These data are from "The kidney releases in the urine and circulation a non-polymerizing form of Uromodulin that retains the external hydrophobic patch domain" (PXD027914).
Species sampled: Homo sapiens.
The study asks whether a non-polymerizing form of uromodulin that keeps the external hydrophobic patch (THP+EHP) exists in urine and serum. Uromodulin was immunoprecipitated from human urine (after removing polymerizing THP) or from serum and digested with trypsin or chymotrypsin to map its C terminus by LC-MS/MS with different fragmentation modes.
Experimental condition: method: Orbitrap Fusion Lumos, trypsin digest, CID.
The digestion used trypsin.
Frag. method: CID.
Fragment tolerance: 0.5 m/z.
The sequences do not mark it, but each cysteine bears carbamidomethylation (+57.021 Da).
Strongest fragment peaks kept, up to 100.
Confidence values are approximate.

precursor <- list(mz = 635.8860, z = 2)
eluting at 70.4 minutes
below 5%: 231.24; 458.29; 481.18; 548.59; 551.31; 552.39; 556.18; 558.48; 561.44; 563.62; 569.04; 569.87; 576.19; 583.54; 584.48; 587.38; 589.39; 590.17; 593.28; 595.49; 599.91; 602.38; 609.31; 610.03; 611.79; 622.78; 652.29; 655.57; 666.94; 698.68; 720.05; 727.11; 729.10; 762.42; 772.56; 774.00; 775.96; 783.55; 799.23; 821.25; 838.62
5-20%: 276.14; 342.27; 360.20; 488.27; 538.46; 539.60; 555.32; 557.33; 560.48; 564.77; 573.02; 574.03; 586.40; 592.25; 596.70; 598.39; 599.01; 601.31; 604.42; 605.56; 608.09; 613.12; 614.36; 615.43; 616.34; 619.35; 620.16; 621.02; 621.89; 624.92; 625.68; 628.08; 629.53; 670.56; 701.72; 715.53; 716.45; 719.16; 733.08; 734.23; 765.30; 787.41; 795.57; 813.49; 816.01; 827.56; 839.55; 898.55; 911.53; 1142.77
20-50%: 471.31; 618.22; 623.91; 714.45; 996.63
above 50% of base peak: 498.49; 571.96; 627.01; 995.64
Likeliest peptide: KFPAIQNLALR 99%
PTMs: none
Elemental formula: C59H99N17O14
Precursor mass error: +1.3 ppm
Matched intensity: 43%
Backbone bonds with an ion: 6 of 10
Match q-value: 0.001
Cleavage: one end was not made by the enzyme
Fragment matches:
y5: 586.40
y6: 714.45
y7: 827.56
y8: 898.55
y9: 995.64
y9 2+: 498.49
y10: 1142.77
y10 2+: 571.96
b2: 276.14
b5: 557.33
y3-NH3: 342.27
prec-H2O 2+: 627.01
y5 13C: 587.38
y6 13C: 715.53
y9 13C: 996.63